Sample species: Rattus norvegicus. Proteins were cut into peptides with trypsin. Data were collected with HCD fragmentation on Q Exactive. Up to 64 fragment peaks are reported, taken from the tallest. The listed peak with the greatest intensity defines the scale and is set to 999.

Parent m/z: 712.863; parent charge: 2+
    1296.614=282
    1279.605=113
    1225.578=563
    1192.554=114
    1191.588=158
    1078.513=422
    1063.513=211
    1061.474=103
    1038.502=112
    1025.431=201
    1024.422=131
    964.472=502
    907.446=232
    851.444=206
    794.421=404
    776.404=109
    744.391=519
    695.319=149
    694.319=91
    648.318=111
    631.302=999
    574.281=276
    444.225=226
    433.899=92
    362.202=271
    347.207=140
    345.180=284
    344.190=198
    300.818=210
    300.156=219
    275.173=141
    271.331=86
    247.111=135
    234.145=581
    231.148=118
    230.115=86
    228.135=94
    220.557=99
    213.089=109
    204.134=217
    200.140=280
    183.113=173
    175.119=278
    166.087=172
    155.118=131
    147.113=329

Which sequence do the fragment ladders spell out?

The precursor's neutral mass is 1423.711 Da, given m/z 712.863 and charge 2+.

Beginning at water plus a proton (19.018), read the y ions from the C-terminus:
y1 147.113: +128.095 = K
y2 234.145: +87.032 = S
y3 362.202: +128.057 = Q
y5 574.281: +212.079 = a gap that could be D + P
y6 631.302: +57.021 = G
y7 744.391: +113.089 = L/I
y8 907.446: +163.055 = Y
y9 964.472: +57.026 = G
y10 1078.513: +114.041 = N
y11 1225.578: +147.065 = F
y12 1296.614: +71.036 = A
From the final y ion to the whole peptide (MH+): 128.10 = K

From a start of one proton (1.007), the b ions read from the N-terminal end:
b2 200.140: +199.133 = a gap that could be A + K
b3 347.207: +147.067 = F
b ion 794.421: +447.214 = an open gap
b ion 851.444: +57.023 = G
b ion 1063.513: +212.069 = a gap that could be D + P
b ion 1191.588: +128.075 = Q
Difference between MH+ less water and the last b ion: 215.12 = a gap that could be K + S

From these steps alone: KAFNGYLG<gap 212.069>QSK. L stands for leucine or isoleucine, which have the same mass.

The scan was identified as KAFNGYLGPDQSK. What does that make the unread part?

- PD: calculated 212.080, observed 212.069
Peptide mass: 1423.710 Da (calculated).

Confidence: secure, 99%
Fragment assignments: 147.113 y1, 183.113 b2-NH3, 200.140 b2, 234.145 y2, 344.190 y3-H2O, 345.180 y3-NH3, 347.207 b3, 362.202 y3, 444.225 b4-NH3, 574.281 y5, 631.302 y6, 744.391 y7, 776.404 b7-H2O, 794.421 b7, 851.444 b8, 907.446 y8, 964.472 y9, 1061.474 y10-NH3, 1063.513 b10, 1078.513 y10, 1191.588 b11, 1225.578 y11, 1279.605 y12-NH3, 1296.614 y12